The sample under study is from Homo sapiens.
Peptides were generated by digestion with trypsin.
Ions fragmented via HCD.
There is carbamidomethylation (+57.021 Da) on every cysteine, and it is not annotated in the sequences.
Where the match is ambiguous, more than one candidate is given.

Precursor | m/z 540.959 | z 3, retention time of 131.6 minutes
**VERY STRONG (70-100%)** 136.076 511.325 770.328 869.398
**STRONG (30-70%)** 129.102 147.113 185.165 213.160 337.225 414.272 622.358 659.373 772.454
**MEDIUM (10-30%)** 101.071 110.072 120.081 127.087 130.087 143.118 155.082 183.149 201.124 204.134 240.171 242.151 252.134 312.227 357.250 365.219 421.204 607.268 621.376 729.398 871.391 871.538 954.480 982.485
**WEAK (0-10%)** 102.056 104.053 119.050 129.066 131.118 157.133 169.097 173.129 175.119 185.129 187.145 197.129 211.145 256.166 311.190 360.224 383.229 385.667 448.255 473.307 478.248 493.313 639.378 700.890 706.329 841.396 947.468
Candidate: YGMRFN[+0.9840]VIQPGPIK, high, 99%
Modified residues: deamidation on N6
Elemental formula: C75H117N19O19S
Monoisotopic mass: 1619.8494 Da
Bond coverage: 9 of 13
Protein match: 2,4-dienoyl-CoA reductase [(3E)-enoyl-CoA-producing], mitochondrial (DECR1, Q16698)
Taxon: Homo sapiens
Measured neutral mass: 1619.855 Da
Annotation: 511.325 (y_5), 770.328 (b_6), 869.398 (b_7), 136.076 (imm(Y)), 185.165 (internal VI-CO), 213.160 (internal VI), 147.113 (y_1), 622.358 (y_6-NH3), 129.102 (y_1-H2O), 414.272 (y_4), 155.082 (internal PG), 101.071 (imm(Q)), 120.081 (imm(F)), 357.250 (y_3), 183.149 (internal PI-CO), 982.485 (b_8), 130.087 (y_1-NH3), 365.219 (internal PGPI), 729.398 (y_13^2+), 242.151 (internal IQ), 252.134 (internal PGP), 127.087 (internal PG-CO), 954.480 (a_8), 211.145 (internal PI), 256.166 (y_5^2+), 104.053 (imm(M)), 385.667 (b_6^2+), 700.890 (y_12^2+), 639.378 (y_6)